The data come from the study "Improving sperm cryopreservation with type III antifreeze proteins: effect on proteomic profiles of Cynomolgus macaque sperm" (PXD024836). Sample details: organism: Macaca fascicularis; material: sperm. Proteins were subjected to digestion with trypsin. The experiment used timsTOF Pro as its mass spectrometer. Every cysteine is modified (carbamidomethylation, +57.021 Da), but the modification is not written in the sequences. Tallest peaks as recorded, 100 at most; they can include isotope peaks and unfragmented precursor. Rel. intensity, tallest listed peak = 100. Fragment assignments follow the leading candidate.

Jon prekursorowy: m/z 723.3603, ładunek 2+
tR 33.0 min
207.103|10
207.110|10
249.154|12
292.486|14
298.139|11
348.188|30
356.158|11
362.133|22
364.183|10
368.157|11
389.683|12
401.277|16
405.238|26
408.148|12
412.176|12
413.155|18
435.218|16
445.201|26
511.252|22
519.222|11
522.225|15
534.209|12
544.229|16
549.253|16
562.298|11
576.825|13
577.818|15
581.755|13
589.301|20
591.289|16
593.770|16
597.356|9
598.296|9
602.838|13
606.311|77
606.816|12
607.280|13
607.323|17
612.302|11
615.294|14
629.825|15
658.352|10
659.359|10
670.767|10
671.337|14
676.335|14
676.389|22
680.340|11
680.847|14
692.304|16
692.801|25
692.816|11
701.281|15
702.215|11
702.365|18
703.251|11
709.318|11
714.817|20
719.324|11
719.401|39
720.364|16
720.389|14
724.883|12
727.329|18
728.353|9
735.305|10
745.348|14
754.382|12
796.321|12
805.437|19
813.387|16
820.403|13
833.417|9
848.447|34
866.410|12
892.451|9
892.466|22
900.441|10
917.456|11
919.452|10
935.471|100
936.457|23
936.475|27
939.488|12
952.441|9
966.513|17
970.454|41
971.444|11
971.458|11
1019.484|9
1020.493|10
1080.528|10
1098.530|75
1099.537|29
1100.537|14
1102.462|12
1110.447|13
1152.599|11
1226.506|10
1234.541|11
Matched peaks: y3+ 405.238, y5+ 606.311, y6+ 719.401, y7+ 848.447, y8+ 935.471, y9+ 1098.530, b3+ 348.188, b4+ 511.252, b5+ 598.296, b6+ 727.329, y5-NH3+ 589.301, y6-NH3+ 702.365, y8-H2O+ 917.456, y9-H2O+ 1080.528, y11-NH3++ 671.337, b6-H2O+ 709.318, a2+ 207.110, internal-LYS 364.183, y8+ iso1 936.475, y9+ iso1 1099.537, y9+ iso2 1100.537
Likeliest peptide: SFLYSELSNK[Carbamyl]SK, 80%; else SFLYSELSNKSK[Carbamyl], 5%